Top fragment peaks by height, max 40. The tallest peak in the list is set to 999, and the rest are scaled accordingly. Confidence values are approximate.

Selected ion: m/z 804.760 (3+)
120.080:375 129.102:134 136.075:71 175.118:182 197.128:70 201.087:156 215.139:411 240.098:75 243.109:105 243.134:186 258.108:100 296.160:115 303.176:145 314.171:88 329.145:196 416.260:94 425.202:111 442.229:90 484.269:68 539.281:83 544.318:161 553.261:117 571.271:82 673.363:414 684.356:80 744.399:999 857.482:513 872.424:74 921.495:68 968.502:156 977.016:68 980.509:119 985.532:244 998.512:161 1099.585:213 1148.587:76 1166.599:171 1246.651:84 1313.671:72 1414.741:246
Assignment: ELAEQIAKDPAFNQLAEQLQR (fairly high, 90%)
Explained intensity: 93%
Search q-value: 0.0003
What each peak is: 120.080 imm F, 175.118 y1, 201.087 AE internal, 215.139 a2, 240.098 EQ-H2O internal, 243.109 NQ internal, 243.134 b2, 258.108 EQ internal, 296.160 b3-H2O, 303.176 y2, 314.171 b3, 329.145 AEQ internal, 416.260 y3, 425.202 b4-H2O, 442.229 LAEQ internal, 484.269 y8-H2O++, 539.281 b10-H2O++, 544.318 y4, 553.261 b5-H2O, 571.271 b5, 673.363 y5, 684.356 b6, 744.399 y6, 857.482 y7, 921.495 y16++, 977.016 y17-NH3++, 980.509 b9-H2O, 985.532 y8, 998.512 b9, 1099.585 y9, 1148.587 b11-H2O, 1166.599 b11, 1246.651 y10, 1313.671 b12, 1414.741 y12

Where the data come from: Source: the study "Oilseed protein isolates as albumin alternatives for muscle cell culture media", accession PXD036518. Sample details: organism: Brassica napus; material: rapeseed protein isolate; extract: alkaline extraction, acid precipitation, soluble at pH 7.2, ultrafiltration 3 kDa. The protein sample was treated with trypsin for digestion. Peptides were fragmented with HCD and the spectra were recorded on Orbitrap Exploris 480.